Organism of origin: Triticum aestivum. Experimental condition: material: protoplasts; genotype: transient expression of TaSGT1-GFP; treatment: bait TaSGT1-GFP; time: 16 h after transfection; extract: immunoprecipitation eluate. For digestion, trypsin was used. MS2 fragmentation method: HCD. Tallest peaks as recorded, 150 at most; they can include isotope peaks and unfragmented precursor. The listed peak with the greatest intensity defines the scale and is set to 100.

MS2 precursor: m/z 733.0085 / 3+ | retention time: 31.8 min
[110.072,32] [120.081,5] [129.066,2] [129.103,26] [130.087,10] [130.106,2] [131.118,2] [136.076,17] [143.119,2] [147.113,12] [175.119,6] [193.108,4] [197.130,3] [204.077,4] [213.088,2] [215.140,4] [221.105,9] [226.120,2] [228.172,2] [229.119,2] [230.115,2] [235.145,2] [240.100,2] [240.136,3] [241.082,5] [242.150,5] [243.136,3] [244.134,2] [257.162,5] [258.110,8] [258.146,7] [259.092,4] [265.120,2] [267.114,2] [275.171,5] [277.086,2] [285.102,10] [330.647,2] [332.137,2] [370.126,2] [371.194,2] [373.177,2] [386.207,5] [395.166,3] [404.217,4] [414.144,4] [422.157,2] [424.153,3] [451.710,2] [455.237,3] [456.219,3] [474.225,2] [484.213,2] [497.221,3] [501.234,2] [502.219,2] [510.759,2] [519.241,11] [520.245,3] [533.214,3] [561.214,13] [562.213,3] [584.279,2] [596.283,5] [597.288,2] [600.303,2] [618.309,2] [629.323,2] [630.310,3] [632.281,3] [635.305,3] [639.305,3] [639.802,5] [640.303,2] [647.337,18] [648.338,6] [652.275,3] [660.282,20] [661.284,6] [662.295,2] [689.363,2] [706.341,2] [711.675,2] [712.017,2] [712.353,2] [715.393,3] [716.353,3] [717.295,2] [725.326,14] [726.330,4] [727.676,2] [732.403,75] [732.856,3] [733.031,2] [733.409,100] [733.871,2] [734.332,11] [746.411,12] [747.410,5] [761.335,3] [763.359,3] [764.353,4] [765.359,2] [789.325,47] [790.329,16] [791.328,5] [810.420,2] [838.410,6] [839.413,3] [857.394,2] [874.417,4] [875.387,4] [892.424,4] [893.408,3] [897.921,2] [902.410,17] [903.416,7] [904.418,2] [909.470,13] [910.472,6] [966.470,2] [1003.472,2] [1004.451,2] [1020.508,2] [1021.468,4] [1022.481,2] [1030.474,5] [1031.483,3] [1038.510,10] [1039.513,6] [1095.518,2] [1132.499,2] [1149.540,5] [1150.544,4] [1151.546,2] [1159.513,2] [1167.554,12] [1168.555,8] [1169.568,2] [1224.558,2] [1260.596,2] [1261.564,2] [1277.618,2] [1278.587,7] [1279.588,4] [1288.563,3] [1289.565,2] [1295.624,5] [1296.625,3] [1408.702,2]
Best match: HM(ox)EFVEIQEEYVKDEQK
How sure: 99%
Chemical formula: C96H145N23O34S; Monoisotopic mass: 2196.0045 Da; Mass error: -0.4 ppm; Cleavages seen: 15 of 16; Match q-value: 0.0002; Residues the ladder does not order: H1-M2
Peak annotations: 789.325 b6+, 110.072 H immonium, 129.103 y1-H2O+, 660.282 b5+, 647.337 y5+, 136.076 Y immonium, 902.410 b7+, 790.329 b6+ isotope, 725.326 b6-CH4SO+, 561.214 b4+, 909.470 y7+, 746.411 y6+, 1167.554 y9+, 147.113 y1+, 519.241 y4+, 285.102 b2+, 1038.510 y8+, 130.087 y1-NH3+, 221.105 b2-CH4SO+, 1168.555 y9+ isotope, 258.110 internal-QE, 1278.587 y10-NH3+, 903.416 b7+ isotope, 258.146 y2-NH3+, 838.410 b7-CH4SO+, 910.472 y7+ isotope, 661.284 b5+ isotope, 1039.513 y8+ isotope, 648.338 y5+ isotope, 747.410 y6+ isotope, 242.150 internal-IQ, 120.081 F immonium, 1295.624 y10+, 386.207 y3-H2O+, 1149.540 y9-H2O+, 639.802 y10-NH3++, 1030.474 b8+, 257.162 y2-H2O+, 791.328 b6+ 2nd isotope, 596.283 b5-CH4SO+, 275.171 y2+, 241.082 internal-EE-H2O, 1279.588 y10-NH3+ isotope, 726.330 b6-CH4SO+ isotope, 414.144 b3+, 1150.544 y9-H2O+ isotope, 215.140 internal-EI-CO, 404.217 y3+, 874.417 a7+, 259.092 internal-EE, 630.310 y5-NH3+, 520.245 y4+ isotope, 455.237 y7++, 395.166 b6++, 639.305 y10-H2O++, 424.153 internal-M(ox)EF, 1288.563 b10+, 761.335 a6+, 562.213 b4+ isotope, 243.136 internal-EI, 1031.483 b8+ isotope, 839.413 b7-CH4SO+ isotope, 1296.625 y10+ isotope, 1020.508 y8-H2O+, 371.194 internal-EIQ, 711.675 prec-CH4SO+++, 229.119 internal-VE, 629.323 y5-H2O+, 640.303 y10-NH3++ isotope, 422.157 internal-EEY, 1169.568 y9+ 2nd isotope, 1151.546 y9-H2O+ 2nd isotope, 228.172 internal-VK, 1277.618 y10-H2O+, 966.470 b8-CH4SO+, 1224.558 b10-CH4SO+, 277.086 internal-M(ox)E, 130.106 y1-H2O+ isotope, 1095.518 b9-CH4SO+, 501.234 y4-H2O+, 451.710 b7++, 1159.513 b9+, 904.418 b7+ 2nd isotope, 584.279 y9++, 502.219 y4-NH3+, 330.647 b5++, 1408.702 y11+, 510.759 y8-H2O++, 1289.565 b10+ isotope, 230.115 internal-QE-CO, 240.100 internal-QE-H2O, 597.288 b5-CH4SO+ isotope